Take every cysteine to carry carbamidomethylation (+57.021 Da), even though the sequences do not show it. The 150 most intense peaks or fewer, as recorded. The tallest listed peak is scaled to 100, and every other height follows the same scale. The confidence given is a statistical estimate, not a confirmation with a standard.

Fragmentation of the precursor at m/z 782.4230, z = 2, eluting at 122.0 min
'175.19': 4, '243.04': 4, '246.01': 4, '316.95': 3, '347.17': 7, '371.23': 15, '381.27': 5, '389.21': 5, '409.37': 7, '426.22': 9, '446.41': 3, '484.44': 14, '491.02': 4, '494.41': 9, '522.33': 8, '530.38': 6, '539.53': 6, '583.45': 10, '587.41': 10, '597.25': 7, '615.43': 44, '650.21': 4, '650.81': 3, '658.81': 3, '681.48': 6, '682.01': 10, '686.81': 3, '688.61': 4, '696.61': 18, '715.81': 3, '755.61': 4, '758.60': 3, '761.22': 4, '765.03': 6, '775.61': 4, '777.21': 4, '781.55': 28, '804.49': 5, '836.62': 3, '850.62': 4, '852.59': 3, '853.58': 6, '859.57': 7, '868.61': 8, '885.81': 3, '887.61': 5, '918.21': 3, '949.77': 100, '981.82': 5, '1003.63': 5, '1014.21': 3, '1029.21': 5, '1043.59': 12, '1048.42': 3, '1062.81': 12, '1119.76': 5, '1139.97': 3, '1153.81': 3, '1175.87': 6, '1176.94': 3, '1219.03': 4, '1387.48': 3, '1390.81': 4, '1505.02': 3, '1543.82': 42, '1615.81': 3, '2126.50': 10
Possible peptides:
* MAGELLPGVLHVTAR (99%)
Modifications: none; Elemental formula: C69H118N20O19S; Calculated monoisotopic mass: 1562.8603 Da; Mass error: -18.4 ppm; Bonds covered: 8 of 14; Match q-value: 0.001; Source protein: Pyruvate:ferredoxin oxidoreductase (por, A0A975B863); Position in protein: 100-114; Neutral mass: 1562.831 Da; Order taken from the database: M1-A2, G3-E4, G8-V9, V12-R15
Interpreted peaks:
- y9, 949.77
- b6, 615.43
- y6, 696.61
- b4-H2O, 371.23
- b5-H2O, 484.44
- y10, 1062.81
- a6, 587.41
- y5, 583.45
- b9, 868.61
- y13 2+, 681.48
- y11, 1175.87
- b10, 981.82
- b4, 389.21
- b9-H2O, 850.62
- y8, 852.59
- y4, 446.41
- y11 iso1, 1176.94

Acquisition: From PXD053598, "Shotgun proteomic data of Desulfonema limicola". Material from Desulfonema limicola str. Jadebusen was analysed. Cell pellets lysed in urea/thiourea buffer, reduced, alkylated, trypsin in-solution digest; 1 µg peptides on nanoRSLC trap plus 25 cm C18 column, 240-min gradient, captive spray ESI positive, amaZon speed ETD ion trap, top-20 MS/MS. Sample conditions: strain: Jadebusen; material: cells; extract: whole-cell urea/thiourea lysate, tryptic in-solution digest (shotgun). Protease used: trypsin. Data were collected on Bruker Daltonics amaZon series. The fragment scans are low resolution (about ±0.5 m/z).